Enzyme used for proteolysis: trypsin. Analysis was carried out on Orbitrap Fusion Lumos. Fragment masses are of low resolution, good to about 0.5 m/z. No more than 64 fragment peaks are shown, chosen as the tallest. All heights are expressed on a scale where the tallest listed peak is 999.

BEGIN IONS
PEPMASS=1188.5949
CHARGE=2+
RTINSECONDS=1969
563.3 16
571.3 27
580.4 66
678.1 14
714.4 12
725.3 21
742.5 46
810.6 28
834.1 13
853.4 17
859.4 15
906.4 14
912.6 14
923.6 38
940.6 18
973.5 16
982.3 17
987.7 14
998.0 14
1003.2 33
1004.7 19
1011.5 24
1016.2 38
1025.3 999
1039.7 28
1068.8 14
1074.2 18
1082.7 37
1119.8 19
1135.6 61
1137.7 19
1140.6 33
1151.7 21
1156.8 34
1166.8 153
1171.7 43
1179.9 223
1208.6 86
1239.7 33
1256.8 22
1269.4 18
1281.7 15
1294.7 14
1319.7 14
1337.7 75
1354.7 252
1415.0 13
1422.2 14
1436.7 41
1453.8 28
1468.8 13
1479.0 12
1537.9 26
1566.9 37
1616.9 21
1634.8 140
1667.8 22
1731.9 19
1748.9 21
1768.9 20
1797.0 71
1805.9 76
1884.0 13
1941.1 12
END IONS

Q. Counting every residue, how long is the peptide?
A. Number of residues: 23.

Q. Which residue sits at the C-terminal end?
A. Arginine, symbol R.

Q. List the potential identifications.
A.
1) VLDSRGNPTVEADVLTESGGFGR, 99%

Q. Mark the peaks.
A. 571.3 -> b(5), 580.4 -> y(6), 725.3 -> b(7)-NH3, 742.5 -> b(7), 810.6 -> y(8), 940.6 -> b(9), 1011.5 -> a(10), 1016.2 -> y(20)-H2O^2+, 1025.3 -> y(20)^2+, 1039.7 -> b(10), 1082.7 -> y(21)^2+, 1140.6 -> a(11), 1151.7 -> b(11)-NH3, 1179.9 -> p-H2O^2+, 1208.6 -> y(12), 1239.7 -> b(12), 1354.7 -> b(13), 1453.8 -> b(14), 1537.9 -> y(15), 1566.9 -> b(15), 1616.9 -> y(16)-H2O, 1634.8 -> y(16), 1667.8 -> b(16), 1748.9 -> y(17), 1797.0 -> b(17), 1805.9 -> y(18), 1884.0 -> b(18)

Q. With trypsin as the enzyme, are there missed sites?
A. Total missed: 1 (after R5).

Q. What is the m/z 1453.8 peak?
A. Identity of m/z 1453.8: b(14) - the first 14 residues (VLDSRGNPTVEADV), charge 1+.

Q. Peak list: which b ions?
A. b5, b7, b9, b10, b12, b13, b14, b15, b16, b17 and b18.

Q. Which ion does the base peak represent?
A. The peak at m/z 1025.3 is y(20)^2+: the last 20 residues (SRGNPTVEADVLTESGGFGR), charge 2+.